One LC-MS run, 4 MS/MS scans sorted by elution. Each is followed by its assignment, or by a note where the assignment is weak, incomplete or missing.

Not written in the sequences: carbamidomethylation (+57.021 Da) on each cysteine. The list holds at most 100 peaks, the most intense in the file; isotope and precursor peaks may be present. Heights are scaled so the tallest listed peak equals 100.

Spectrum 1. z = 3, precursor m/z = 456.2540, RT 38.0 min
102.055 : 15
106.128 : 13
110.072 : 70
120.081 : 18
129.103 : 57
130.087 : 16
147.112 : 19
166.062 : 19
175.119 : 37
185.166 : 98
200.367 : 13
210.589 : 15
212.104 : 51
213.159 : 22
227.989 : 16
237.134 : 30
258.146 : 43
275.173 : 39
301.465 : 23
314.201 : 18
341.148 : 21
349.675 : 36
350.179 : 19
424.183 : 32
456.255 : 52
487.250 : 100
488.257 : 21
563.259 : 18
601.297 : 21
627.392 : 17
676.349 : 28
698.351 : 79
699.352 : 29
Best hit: none found
Measured neutral mass: 1365.740 Da

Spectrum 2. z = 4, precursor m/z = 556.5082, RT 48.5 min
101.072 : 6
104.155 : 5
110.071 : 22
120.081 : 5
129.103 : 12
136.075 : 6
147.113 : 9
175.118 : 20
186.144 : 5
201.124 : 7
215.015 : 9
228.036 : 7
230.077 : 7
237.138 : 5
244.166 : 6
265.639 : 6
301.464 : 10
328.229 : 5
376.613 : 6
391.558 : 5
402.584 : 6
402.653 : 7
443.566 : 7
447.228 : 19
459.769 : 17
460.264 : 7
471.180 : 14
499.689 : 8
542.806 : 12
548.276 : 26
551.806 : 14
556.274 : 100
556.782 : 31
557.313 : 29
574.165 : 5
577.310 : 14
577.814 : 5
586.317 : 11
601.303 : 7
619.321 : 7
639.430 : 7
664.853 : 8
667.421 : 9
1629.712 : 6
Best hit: unidentified
Measured neutral mass: 2222.004 Da

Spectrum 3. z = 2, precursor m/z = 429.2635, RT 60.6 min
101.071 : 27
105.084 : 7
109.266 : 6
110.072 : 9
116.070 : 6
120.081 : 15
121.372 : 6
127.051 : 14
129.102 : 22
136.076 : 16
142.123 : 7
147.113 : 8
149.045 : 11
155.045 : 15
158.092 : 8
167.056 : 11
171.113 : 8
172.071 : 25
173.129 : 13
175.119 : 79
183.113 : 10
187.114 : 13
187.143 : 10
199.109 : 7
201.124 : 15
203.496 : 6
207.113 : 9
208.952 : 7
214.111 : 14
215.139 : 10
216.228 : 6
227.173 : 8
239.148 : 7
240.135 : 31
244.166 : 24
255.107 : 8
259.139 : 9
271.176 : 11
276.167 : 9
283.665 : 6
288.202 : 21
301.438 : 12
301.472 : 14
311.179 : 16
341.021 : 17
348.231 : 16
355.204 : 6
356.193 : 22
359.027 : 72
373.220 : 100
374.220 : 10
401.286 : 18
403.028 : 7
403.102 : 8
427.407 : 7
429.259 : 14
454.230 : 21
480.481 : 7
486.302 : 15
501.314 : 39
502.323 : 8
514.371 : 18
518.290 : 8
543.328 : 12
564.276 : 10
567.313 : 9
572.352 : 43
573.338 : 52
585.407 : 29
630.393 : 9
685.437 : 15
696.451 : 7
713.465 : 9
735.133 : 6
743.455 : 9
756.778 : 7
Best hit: GSQAILLR
Reliability: 95%
Next best: -
Explained intensity: 20%; Measured neutral mass: 856.512 Da
Ions assigned:
101.071,Q immonium
127.051,b2-H2O
158.092,y1-NH3
175.119,y1
255.107,b3-H2O
271.176,y2-NH3
288.202,y2
401.286,y3
514.371,y4
585.407,y5
713.465,y6

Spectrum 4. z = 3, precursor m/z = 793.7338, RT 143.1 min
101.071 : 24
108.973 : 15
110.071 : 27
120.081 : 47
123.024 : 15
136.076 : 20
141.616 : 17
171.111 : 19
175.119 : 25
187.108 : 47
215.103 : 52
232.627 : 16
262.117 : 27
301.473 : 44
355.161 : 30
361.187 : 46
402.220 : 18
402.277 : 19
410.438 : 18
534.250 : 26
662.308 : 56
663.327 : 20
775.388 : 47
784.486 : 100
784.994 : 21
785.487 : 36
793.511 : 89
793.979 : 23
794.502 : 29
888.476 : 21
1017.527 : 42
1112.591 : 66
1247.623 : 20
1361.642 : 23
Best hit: unassigned
Measured neutral mass: 2378.180 Da

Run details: The material is from Sus scrofa domesticus. Protein cleavage by trypsin. Instrument and fragmentation method: Q Exactive HF, HCD.